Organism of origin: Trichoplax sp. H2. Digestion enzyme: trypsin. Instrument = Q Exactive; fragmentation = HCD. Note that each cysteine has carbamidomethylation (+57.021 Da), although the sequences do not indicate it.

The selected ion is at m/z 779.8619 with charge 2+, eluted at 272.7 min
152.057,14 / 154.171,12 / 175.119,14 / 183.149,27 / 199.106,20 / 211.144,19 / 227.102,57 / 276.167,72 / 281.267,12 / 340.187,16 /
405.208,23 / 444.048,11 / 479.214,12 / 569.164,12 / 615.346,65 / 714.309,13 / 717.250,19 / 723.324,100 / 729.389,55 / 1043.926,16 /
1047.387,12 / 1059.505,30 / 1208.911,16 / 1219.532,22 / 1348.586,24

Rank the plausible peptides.
#1 LPECTNDNPIETR: 99%

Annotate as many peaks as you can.
y1 = 175.119; a2 = 183.149; internal-PE-CO = 199.106; b2 = 211.144; internal-PE = 227.102; y2 = 276.167; b3 = 340.187; y3 = 405.208; y5 = 615.346; y12-H2O^2 = 714.309; internal-PECTND = 717.250; y12^2 = 723.324; y6 = 729.389; y9 = 1059.505; y10 = 1219.532; y11 = 1348.586

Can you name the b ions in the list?
b2 and b3.

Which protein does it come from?
Sodium/potassium-transporting ATPase subunit alpha (TRIADDRAFT_63163, B3RIH3, Trichoplax adhaerens), residues 197 to 209.

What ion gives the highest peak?
m/z: 723.324 | Ion: y12^2 | Description: the last 12 residues (PECTNDNPIETR), charge 2+

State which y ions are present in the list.
y1, y2, y3, y5, y6, y9, y10, y11 and y12.